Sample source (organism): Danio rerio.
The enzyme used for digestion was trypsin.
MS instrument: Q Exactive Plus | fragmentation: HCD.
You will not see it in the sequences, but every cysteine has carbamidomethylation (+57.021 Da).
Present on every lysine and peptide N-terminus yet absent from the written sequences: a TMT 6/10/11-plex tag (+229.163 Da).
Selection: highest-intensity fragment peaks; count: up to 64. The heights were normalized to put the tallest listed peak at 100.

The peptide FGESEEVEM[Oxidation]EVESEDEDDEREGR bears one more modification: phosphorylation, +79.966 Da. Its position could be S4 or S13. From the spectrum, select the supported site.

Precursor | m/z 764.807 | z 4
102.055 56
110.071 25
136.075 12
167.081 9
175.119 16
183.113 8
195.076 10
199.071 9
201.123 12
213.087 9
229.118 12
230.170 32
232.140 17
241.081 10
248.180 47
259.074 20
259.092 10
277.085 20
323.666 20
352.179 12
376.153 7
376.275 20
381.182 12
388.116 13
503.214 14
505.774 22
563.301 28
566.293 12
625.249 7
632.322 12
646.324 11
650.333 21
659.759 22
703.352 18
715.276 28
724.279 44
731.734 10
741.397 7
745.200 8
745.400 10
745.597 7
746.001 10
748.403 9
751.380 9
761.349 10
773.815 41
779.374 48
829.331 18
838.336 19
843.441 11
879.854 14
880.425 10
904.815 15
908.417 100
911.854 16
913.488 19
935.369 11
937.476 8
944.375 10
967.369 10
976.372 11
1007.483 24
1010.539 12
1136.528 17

A modification at S13 accounts for b5 at 779.374, b6 at 908.417 and b7 at 1007.483, whereas one at S4 does not. S13 is the site: FGESEEVEM[Oxidation]EVES[Phospho]EDEDDEREGR.

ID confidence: secure
Peak annotations:
y1 175.119
y2 232.140
y5 646.324
y5(2+) 323.666
y6 761.349
y6(2+) 381.182
y8(2+) 503.214
y10(2+) 625.249
b3 563.301
b4 650.333
b5 779.374
b6 908.417
b7 1007.483
b8 1136.528
y11-H3PO4(2+) 659.759
y12-H3PO4(2+) 724.279
y13-H3PO4(2+) 773.815
y14-H3PO4(2+) 838.336
y15-H3PO4(2+) 911.854
y16-H3PO4(2+) 976.372
b4-H2O 632.322
a5 751.380
a6 880.425
internal-EV-CO 201.123
internal-EV 229.118
internal-EE-H2O 241.081
internal-EM[Oxidation]-H2O 259.074
internal-EE 259.092
internal-EM[Oxidation] 277.085
internal-VEM[Oxidation] 376.153
imm. E 102.055
whole tag 230.170